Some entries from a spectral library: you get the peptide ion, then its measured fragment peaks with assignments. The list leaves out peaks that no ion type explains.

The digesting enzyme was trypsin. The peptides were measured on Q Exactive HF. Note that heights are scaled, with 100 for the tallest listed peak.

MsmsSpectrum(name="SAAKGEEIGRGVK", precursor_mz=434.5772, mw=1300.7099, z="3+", MZ=[129.1023, 130.0864, 131.0814, 141.0655, 147.1128, 159.0764, 246.1807, 464.2516, 472.7595, 499.2993, 516.3267, 536.8076, 629.4088, 758.4494, 944.5150], intensity=[100, 15, 26, 3, 16, 16, 4, 4, 4, 3, 13, 4, 6, 6, 14], ann=["y1-H2O", "y1-NH3", "a2", "b2-H2O", "y1", "b2", "y2", "y9-NH3^2", "y9^2", "y5-NH3", "y5", "y10^2", "y6", "y7", "y9"])
Certainty: 0.99

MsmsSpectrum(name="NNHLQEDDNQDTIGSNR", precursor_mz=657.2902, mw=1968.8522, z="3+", MZ=[158.0925, 175.1188, 217.0822, 231.0623, 244.0925, 251.1500, 272.1348, 289.1615, 348.1413, 349.1254, 366.1513, 376.1955, 416.1909, 433.2154, 462.2124, 479.2350, 529.2723, 546.2994, 590.2672, 607.2919, 630.3184, 647.3468, 736.3338, 744.3613, 762.3730, 851.3632, 873.4046, 966.3899], intensity=[6, 23, 5, 5, 5, 9, 7, 6, 11, 11, 33, 13, 11, 100, 7, 22, 6, 41, 5, 17, 5, 47, 7, 8, 43, 6, 9, 8], ann=["y1-NH3", "y1", "DT internal", "DD internal", "QD internal", "HL internal", "y2-NH3", "y2", "b3-H2O", "b3-NH3", "b3", "y3", "y4-NH3", "y4", "b4-NH3", "b4", "y5-NH3", "y5", "b5-NH3", "b5", "y6-NH3", "y6", "b6", "y7-H2O", "y7", "b7", "y8-NH3", "b8"])
Certainty: 0.99

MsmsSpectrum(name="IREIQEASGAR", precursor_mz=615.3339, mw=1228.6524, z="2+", MZ=[158.0927, 175.1186, 253.1656, 270.1927, 286.1498, 382.2098, 461.2461, 718.3405, 769.4142, 831.4260, 960.4742, 984.5167], intensity=[30, 100, 46, 12, 13, 21, 28, 25, 21, 22, 33, 14], ann=["y1-NH3", "y1", "b2-NH3", "b2", "y3-NH3", "b3-NH3", "y5", "y7", "b6", "y8", "y9", "b9"])
Certainty: 0.99